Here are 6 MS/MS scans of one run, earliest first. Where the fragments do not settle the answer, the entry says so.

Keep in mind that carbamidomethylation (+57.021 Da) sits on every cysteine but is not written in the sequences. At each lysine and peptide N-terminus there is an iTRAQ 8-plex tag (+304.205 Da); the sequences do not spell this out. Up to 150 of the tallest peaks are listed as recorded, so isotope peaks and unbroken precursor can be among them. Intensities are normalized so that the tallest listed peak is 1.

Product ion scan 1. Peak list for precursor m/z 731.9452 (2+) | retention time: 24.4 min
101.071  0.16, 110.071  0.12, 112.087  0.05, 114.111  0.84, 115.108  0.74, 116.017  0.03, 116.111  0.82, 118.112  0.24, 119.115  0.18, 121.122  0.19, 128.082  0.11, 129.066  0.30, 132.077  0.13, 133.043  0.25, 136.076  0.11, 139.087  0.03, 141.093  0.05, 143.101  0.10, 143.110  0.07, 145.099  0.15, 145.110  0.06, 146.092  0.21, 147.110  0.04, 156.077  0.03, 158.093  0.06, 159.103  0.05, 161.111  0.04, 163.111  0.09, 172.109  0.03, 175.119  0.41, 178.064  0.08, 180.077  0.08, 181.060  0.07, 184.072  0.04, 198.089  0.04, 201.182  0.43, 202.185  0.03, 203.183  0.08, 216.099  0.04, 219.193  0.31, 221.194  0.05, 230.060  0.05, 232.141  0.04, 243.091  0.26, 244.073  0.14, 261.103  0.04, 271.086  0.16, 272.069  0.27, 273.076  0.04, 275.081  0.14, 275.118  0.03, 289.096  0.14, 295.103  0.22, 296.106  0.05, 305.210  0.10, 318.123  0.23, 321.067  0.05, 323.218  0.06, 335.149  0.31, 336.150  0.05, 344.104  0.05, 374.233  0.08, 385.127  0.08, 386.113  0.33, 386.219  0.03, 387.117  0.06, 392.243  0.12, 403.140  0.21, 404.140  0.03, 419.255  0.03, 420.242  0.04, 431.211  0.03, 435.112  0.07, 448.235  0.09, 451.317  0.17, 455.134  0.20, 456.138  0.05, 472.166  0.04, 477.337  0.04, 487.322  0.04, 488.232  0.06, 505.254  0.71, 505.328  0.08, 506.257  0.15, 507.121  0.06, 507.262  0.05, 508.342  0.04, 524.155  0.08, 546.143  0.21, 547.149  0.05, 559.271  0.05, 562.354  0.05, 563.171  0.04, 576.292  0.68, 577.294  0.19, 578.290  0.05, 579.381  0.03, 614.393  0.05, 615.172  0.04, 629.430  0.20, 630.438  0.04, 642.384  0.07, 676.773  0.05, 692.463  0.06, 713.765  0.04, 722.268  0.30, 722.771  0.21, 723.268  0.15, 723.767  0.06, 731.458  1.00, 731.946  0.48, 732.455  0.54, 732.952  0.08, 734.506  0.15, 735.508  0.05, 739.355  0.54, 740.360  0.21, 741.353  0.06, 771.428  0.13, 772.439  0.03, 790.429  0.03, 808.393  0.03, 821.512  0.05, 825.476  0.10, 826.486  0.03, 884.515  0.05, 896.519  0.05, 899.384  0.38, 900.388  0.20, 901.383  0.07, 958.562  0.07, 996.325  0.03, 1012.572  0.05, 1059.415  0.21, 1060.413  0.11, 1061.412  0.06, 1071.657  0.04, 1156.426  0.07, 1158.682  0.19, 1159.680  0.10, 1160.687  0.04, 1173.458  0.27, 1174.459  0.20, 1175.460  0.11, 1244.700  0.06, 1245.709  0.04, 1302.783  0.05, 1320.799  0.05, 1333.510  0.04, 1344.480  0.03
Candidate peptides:
1) SLHELQK - 45%
2) SLHEIQK - 45%
Explained peaks (top candidate): 451.317 y1, 579.381 y2, 692.463 y3, 821.512 y4, 958.562 y5, 1071.657 y6, 392.243 b1, 505.328 b2, 642.384 b3, 771.428 b4, 386.219 b4 2+, 884.515 b5, 1012.572 b6, 562.354 y2-NH3, 487.322 b2-H2O, 477.337 a2, 614.393 a3, 731.946 precursor 2+, 101.071 imm Q, 110.071 imm H, 305.210 cleaved tag, 114.111 tag reporter, 115.108 tag reporter, 116.111 tag reporter, 118.112 tag reporter, 119.115 tag reporter, 121.122 tag reporter, 772.439 b4 iso1

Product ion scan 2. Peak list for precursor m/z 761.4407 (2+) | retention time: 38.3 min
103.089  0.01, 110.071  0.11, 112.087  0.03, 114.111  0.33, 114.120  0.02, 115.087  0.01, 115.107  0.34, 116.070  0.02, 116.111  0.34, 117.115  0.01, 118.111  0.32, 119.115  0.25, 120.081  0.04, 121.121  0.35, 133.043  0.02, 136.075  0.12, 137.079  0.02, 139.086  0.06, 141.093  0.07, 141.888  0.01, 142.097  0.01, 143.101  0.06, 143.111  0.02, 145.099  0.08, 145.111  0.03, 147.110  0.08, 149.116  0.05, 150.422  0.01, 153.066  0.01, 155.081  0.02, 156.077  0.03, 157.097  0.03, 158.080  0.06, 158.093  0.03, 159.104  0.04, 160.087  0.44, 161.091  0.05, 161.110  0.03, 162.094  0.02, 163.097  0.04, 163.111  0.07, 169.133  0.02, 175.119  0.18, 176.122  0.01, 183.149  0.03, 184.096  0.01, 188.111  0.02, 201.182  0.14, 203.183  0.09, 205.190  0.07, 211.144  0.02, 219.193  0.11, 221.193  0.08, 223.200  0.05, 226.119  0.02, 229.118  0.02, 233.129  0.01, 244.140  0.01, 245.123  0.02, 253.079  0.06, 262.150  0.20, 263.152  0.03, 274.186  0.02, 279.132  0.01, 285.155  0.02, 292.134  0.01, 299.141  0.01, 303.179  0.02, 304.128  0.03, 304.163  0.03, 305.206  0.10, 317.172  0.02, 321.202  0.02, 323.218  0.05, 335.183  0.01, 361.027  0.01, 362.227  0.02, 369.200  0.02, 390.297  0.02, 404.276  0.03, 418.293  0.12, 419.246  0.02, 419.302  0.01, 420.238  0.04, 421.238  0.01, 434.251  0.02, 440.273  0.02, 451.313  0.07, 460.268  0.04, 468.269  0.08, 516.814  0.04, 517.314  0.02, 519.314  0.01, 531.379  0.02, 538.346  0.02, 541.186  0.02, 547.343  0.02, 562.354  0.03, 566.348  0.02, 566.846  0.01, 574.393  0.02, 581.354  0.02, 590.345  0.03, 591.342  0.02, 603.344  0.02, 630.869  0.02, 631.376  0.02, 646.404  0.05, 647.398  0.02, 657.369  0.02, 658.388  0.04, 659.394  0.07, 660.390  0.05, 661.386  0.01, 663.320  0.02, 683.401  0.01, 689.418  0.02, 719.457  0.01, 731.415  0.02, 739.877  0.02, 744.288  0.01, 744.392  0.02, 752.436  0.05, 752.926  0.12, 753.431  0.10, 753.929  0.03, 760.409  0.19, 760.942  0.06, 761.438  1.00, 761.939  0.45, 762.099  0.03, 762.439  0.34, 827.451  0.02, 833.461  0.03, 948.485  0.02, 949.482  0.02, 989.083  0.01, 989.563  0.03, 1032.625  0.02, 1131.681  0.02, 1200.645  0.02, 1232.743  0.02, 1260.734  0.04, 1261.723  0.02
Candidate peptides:
1) IRDMVIVESR - 99%
Modified residues: only the fixed ones; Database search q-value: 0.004
Explained peaks: 175.119 y1, 262.150 y2, 603.344 y5, 833.461 y7, 948.485 y8, 418.293 b1, 574.393 b2, 689.418 b3, 460.268 b5 2+, 1032.625 b6, 516.814 b6 2+, 1131.681 b7, 566.348 b7 2+, 1260.734 b8, 630.869 b8 2+, 158.093 y1-NH3, 244.140 y2-H2O, 245.123 y2-NH3, 390.297 a1, 752.436 precursor-H2O 2+, 752.926 precursor-NH3 2+, 761.438 precursor 2+, 112.087 imm R-NH3, 114.111 tag reporter, 114.120 tag reporter, 115.107 tag reporter, 116.111 tag reporter, 117.115 tag reporter, 118.111 tag reporter, 119.115 tag reporter, 121.121 tag reporter, 176.122 y1 iso1, 263.152 y2 iso1, 517.314 b6 2+ iso1, 566.846 b7 2+ iso1, 631.376 b8 2+ iso1, 753.431 precursor-NH3 2+ iso1, 753.929 precursor-NH3 2+ iso2, 761.939 precursor 2+ iso1, 762.439 precursor 2+ iso2, 949.482 y8 iso1

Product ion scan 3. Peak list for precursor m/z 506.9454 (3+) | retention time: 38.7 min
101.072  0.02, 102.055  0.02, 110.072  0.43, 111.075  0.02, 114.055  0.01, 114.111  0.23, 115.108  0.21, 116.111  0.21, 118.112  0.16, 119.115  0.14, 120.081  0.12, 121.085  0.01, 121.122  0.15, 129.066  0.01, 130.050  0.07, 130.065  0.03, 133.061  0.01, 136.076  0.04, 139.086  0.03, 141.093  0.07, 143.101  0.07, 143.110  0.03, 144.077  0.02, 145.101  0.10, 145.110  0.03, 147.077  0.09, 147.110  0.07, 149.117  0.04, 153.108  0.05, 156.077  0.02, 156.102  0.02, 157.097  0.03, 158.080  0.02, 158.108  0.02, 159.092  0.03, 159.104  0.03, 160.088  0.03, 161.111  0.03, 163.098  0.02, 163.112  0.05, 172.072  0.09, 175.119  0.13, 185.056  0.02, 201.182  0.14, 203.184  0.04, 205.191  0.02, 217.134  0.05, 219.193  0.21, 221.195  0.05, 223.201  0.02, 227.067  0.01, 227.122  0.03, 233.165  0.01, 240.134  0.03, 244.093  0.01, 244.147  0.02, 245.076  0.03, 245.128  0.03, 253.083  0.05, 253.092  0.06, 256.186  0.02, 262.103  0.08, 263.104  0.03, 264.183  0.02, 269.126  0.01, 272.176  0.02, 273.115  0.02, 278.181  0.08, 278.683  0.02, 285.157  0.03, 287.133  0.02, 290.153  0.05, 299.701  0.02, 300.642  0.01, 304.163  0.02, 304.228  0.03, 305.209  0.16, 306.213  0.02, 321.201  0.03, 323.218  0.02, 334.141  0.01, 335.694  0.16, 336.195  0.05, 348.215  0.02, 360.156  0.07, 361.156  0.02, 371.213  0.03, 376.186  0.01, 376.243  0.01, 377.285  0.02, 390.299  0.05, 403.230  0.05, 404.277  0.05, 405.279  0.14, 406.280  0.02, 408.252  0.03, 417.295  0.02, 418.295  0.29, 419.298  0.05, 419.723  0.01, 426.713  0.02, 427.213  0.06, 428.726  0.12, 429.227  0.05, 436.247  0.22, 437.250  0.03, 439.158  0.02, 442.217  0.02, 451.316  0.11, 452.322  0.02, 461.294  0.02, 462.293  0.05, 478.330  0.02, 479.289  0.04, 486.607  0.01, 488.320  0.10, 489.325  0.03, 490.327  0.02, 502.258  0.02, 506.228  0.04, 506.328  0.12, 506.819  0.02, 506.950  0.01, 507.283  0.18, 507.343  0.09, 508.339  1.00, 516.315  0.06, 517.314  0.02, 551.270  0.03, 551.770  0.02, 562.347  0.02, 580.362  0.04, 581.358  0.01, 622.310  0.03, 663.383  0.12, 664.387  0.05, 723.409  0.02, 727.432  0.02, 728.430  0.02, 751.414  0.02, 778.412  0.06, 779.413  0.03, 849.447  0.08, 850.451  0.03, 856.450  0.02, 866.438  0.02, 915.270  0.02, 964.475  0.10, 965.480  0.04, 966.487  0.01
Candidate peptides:
1) IHDADFLVER - 99%
Modified residues: only the fixed ones; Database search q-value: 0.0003
Explained peaks: 175.119 y1, 304.163 y2, 403.230 y3, 516.315 y4, 663.383 y5, 778.412 y6, 849.447 y7, 964.475 y8, 551.270 y9 2+, 418.295 b1, 278.181 b2 2+, 335.694 b3 2+, 371.213 b4 2+, 856.450 b5, 428.726 b5 2+, 502.258 b6 2+, 287.133 y2-NH3, 723.409 b4-H2O, 419.723 b5-H2O 2+, 390.299 a1, 334.141 int(ADF), 376.186 int(DFL), 439.158 int(HDAD), 102.055 imm E, 110.072 imm H, 114.111 tag reporter, 115.108 tag reporter, 116.111 tag reporter, 118.112 tag reporter, 119.115 tag reporter, 121.122 tag reporter, 111.075 imm H iso1, 278.683 b2 2+ iso1, 336.195 b3 2+ iso1, 419.298 b1 iso1, 429.227 b5 2+ iso1, 517.314 y4 iso1, 551.770 y9 2+ iso1, 664.387 y5 iso1, 779.413 y6 iso1, 850.451 y7 iso1, 965.480 y8 iso1, 966.487 y8 iso2

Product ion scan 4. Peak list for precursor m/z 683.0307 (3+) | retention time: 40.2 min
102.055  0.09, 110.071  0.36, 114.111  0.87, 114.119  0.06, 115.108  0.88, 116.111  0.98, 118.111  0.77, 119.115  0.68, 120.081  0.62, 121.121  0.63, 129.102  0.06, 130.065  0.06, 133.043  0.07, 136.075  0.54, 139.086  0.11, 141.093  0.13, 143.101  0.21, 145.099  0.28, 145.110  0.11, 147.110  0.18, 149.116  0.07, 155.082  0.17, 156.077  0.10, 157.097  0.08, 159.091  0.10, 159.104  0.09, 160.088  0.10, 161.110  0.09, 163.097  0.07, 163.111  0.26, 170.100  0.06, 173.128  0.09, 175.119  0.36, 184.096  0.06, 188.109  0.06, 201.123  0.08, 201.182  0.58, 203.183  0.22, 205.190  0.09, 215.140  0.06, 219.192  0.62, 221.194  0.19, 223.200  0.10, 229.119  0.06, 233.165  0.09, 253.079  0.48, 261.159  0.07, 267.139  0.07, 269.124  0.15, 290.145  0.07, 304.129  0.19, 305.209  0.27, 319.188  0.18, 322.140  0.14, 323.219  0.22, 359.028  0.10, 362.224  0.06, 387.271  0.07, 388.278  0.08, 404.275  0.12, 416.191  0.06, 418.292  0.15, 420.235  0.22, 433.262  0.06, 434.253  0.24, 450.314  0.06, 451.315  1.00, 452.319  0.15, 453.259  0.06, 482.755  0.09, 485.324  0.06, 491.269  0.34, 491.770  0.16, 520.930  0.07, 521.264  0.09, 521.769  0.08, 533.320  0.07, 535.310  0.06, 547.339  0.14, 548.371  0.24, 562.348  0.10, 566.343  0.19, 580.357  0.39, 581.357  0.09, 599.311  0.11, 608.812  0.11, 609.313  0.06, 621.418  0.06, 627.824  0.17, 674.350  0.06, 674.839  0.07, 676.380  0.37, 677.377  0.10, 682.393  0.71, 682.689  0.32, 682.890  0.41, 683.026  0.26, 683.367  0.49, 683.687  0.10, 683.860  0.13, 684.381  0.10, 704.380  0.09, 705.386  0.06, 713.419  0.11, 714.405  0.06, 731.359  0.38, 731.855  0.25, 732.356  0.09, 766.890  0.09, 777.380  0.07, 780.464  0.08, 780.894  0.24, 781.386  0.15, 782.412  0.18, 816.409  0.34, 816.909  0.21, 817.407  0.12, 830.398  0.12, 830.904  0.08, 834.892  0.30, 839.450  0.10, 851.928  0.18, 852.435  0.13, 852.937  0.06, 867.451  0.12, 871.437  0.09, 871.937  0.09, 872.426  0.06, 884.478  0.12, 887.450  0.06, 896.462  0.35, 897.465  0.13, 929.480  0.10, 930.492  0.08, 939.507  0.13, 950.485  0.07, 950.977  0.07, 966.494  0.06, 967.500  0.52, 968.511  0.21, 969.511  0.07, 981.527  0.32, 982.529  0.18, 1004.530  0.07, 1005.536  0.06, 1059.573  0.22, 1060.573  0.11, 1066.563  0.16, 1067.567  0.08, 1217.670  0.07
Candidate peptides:
1) ELEYGAVPGNFDK - 90%
Modified residues: only the fixed ones; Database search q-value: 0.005
Explained peaks: 451.315 y1, 566.343 y2, 713.419 y3, 884.478 y5, 981.527 y6, 491.269 y6 2+, 434.253 b1, 547.339 b2, 676.380 b3, 839.450 b4, 896.462 b5, 967.500 b6, 1066.563 b7, 867.451 y5-NH3, 482.755 y6-NH3 2+, 939.507 a6, 269.124 int(PGN), 416.191 int(PGNF), 102.055 imm E, 136.075 imm Y, 114.111 tag reporter, 114.119 tag reporter, 115.108 tag reporter, 116.111 tag reporter, 118.111 tag reporter, 119.115 tag reporter, 121.121 tag reporter, 452.319 y1 iso1, 491.770 y6 2+ iso1, 677.377 b3 iso1, 897.465 b5 iso1, 968.511 b6 iso1, 969.511 b6 iso2, 982.529 y6 iso1, 1067.567 b7 iso1

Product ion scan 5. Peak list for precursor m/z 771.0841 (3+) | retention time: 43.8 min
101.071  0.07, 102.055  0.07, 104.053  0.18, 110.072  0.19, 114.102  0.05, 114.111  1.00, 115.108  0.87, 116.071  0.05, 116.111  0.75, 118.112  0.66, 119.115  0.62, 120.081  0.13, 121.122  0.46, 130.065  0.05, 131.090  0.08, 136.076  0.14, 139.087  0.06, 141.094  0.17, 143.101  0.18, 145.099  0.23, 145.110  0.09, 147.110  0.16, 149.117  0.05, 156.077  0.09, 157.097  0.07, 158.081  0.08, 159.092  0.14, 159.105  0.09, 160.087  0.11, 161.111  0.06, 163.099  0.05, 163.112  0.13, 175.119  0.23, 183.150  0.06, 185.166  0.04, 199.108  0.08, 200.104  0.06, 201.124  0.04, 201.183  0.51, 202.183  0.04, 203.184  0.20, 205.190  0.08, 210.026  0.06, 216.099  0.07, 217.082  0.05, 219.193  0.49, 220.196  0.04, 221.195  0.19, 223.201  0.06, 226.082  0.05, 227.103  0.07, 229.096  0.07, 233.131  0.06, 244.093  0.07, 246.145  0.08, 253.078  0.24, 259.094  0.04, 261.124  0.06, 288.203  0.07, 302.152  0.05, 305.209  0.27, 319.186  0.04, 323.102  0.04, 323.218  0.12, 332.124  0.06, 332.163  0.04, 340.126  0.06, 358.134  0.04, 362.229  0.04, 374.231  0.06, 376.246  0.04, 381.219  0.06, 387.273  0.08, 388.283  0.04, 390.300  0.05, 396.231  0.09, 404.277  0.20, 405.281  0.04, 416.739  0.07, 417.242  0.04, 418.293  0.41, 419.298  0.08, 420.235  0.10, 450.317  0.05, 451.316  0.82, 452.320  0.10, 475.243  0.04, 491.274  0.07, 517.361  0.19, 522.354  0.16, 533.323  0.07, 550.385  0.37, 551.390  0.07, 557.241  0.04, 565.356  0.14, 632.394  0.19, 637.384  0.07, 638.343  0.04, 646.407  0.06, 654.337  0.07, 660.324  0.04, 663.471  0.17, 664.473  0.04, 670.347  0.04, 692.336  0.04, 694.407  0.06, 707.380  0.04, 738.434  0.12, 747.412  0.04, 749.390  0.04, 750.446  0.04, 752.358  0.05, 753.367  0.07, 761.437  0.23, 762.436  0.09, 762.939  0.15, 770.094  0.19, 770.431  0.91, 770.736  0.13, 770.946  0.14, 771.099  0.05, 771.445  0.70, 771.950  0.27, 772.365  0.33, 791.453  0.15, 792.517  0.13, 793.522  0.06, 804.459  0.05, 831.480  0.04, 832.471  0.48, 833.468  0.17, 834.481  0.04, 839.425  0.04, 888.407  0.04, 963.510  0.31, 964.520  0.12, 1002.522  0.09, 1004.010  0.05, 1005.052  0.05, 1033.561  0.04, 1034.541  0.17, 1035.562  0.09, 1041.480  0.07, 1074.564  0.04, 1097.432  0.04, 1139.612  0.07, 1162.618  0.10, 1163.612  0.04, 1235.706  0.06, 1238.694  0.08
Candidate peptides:
1) LVDEAMAQNNEELVK - 99%
Modified residues: only the fixed ones; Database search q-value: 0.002
Explained peaks: 451.316 y1, 550.385 y2, 663.471 y3, 792.517 y4, 418.293 b1, 517.361 b2, 632.394 b3, 761.437 b4, 832.471 b5, 963.510 b6, 1034.541 b7, 1162.618 b8, 390.300 a1, 332.124 int(EAM), 340.126 int(NNE-H2O), 358.134 int(NNE), 101.071 imm Q, 102.055 imm E, 104.053 imm M, 114.102 tag reporter, 114.111 tag reporter, 115.108 tag reporter, 116.111 tag reporter, 118.112 tag reporter, 119.115 tag reporter, 121.122 tag reporter, 419.298 b1 iso1, 452.320 y1 iso1, 551.390 y2 iso1, 664.473 y3 iso1, 762.436 b4 iso1, 793.522 y4 iso1, 833.468 b5 iso1, 964.520 b6 iso1, 1163.612 b8 iso1

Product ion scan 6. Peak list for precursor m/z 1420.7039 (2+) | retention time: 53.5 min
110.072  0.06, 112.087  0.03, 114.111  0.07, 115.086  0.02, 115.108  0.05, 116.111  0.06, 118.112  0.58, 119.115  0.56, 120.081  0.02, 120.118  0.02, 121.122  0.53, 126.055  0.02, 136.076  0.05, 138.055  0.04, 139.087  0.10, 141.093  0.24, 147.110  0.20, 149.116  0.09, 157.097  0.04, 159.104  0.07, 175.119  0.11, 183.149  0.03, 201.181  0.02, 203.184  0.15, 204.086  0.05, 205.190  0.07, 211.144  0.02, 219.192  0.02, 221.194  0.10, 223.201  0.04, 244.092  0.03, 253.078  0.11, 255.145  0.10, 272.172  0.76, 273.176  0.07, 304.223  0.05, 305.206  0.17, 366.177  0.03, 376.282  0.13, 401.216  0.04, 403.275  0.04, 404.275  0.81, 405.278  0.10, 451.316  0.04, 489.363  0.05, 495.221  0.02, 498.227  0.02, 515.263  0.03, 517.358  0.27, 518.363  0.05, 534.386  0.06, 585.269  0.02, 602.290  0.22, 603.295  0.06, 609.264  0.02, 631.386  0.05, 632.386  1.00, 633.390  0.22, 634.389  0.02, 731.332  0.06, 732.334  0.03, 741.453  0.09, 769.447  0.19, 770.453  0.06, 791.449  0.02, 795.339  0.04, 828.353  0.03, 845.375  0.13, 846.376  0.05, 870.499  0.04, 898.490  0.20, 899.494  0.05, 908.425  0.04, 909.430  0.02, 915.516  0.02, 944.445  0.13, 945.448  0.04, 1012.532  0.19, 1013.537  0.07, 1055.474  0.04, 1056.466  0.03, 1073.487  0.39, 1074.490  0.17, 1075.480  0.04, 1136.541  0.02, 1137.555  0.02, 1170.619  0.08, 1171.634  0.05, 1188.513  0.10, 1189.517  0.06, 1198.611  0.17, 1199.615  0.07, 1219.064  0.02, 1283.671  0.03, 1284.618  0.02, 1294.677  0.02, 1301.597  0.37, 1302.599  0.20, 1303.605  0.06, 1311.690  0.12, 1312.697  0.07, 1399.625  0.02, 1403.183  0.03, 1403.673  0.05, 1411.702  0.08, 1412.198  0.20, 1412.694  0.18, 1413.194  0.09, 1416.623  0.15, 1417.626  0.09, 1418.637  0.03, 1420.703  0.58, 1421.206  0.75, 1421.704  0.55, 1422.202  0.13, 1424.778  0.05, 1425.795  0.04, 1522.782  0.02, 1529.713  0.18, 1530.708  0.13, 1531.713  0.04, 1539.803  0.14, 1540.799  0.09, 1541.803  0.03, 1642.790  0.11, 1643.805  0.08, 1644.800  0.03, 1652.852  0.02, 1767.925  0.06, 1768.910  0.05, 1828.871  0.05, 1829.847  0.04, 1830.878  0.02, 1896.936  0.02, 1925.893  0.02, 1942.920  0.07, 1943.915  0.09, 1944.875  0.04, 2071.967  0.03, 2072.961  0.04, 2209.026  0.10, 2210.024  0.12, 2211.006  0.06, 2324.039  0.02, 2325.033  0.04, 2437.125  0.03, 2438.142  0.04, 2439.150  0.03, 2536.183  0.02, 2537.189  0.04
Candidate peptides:
1) VLDHENWILDLDEVNESNEPR - 99%
Modified residues: only the fixed ones; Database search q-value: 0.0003
Explained peaks: 175.119 y1, 272.172 y2, 401.216 y3, 515.263 y4, 602.290 y5, 731.332 y6, 845.375 y7, 944.445 y8, 1073.487 y9, 1188.513 y10, 1301.597 y11, 1416.623 y12, 1529.713 y13, 1642.790 y14, 1828.871 y15, 1942.920 y16, 2071.967 y17, 2209.026 y18, 2324.039 y19, 2437.125 y20, 1219.064 y20 2+, 404.275 b1, 517.358 b2, 632.386 b3, 769.447 b4, 898.490 b5, 1012.532 b6, 1198.611 b7, 1311.690 b8, 1424.778 b9, 1539.803 b10, 1767.925 b12, 1896.936 b13, 255.145 y2-NH3, 498.227 y4-NH3, 585.269 y5-NH3, 828.353 y7-NH3, 1055.474 y9-H2O, 1399.625 y12-NH3, 1925.893 y16-NH3, 1294.677 b8-NH3, 1522.782 b10-NH3, 376.282 a1, 489.363 a2, 741.453 a4, 870.499 a5, 1170.619 a7, 1411.702 precursor-H2O 2+, 1412.198 precursor-NH3 2+, 1420.703 precursor 2+, 244.092 int(EN), 366.177 int(LDH), 495.221 int(LDHE), 110.072 imm H, 112.087 imm R-NH3, 114.111 tag reporter, 115.108 tag reporter, 116.111 tag reporter, 118.112 tag reporter, 119.115 tag reporter, 120.118 tag reporter, 121.122 tag reporter, 273.176 y2 iso1, 405.278 b1 iso1, 518.363 b2 iso1, 603.295 y5 iso1, 633.390 b3 iso1, 634.389 b3 iso2, 732.334 y6 iso1, 770.453 b4 iso1, 846.376 y7 iso1, 899.494 b5 iso1, 945.448 y8 iso1, 1013.537 b6 iso1, 1074.490 y9 iso1, 1189.517 y10 iso1, 1199.615 b7 iso1, 1302.599 y11 iso1, 1303.605 y11 iso2, 1312.697 b8 iso1, 1412.694 precursor-NH3 2+ iso1, 1413.194 precursor-NH3 2+ iso2, 1417.626 y12 iso1, 1418.637 y12 iso2, 1421.206 precursor 2+ iso1, 1421.704 precursor 2+ iso2, 1422.202 precursor 2+ iso3, 1530.708 y13 iso1, 1531.713 y13 iso2, 1540.799 b10 iso1, 1541.803 b10 iso2, 1643.805 y14 iso1, 1644.800 y14 iso2, 1943.915 y16 iso1, 2072.961 y17 iso1, 2210.024 y18 iso1, 2325.033 y19 iso1, 2438.142 y20 iso1, 2439.150 y20 iso2

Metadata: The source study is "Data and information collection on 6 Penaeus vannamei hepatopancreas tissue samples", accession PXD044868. The sample was prepared from Penaeus vannamei. Recorded for this sample: material: hepatopancreas; treatment: white spot syndrome virus infection; time: 12 h post infection. Digest: trypsin. MS used: Q Exactive HF.